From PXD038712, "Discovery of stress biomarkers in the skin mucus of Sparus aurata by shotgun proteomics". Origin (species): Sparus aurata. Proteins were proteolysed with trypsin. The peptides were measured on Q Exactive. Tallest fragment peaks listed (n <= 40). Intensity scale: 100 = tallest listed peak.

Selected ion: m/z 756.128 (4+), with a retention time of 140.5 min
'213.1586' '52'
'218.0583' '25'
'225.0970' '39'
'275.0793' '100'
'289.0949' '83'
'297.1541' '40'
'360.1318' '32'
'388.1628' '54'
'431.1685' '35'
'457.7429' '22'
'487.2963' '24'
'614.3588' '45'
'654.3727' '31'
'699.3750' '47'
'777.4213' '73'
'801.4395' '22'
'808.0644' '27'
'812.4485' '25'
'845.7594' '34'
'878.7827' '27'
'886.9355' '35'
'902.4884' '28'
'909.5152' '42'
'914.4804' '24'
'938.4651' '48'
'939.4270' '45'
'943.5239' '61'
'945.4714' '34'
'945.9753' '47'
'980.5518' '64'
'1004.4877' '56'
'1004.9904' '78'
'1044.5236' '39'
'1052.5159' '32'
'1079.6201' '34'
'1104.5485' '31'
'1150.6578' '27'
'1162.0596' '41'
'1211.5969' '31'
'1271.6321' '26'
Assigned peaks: 614.3588 [y6], 777.4213 [y7 +Y], 914.4804 [y8 +H], 457.7429 [y8^2+], 1004.4877 [y16^2+], 1104.5485 [y18^2+ +SL], 1162.0596 [y19^2+ +D], 1211.5969 [y20^2+ +V], 808.0644 [y20^3+], 845.7594 [y21^3+ +L], 878.7827 [y22^3+ +V], 275.0793 [b2 +NC[Carbamidomethyl]], 388.1628 [b3 +I], 699.3750 [b6 +VLV], 1052.5159 [y17-NH3^2+], 945.4714 [b15-H2O^2+], 213.1586 [internal-IV], 945.9753 [b15-H2O^2+ isotope], 1004.9904 [y16^2+ isotope]
Ranking: {"NC[Carbamidomethyl]IVLVDSLPYRQWYEAHYATPLGR": "fairly high"}
Molecular formula: C138H205N37O38S | Monoisotopic mass: 3020.4967 Da | Share of listed intensity explained: 51% | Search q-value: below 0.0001 | Source protein: 40S ribosomal protein S8 (RPS8, A0A671WHK1) | Position in protein: 129-153 | Protein's organism: Sparus aurata | Measured neutral mass: 3020.483 Da | Residues whose order the peaks leave open: N1-C2, S8-L9, P10-A17, A20-R25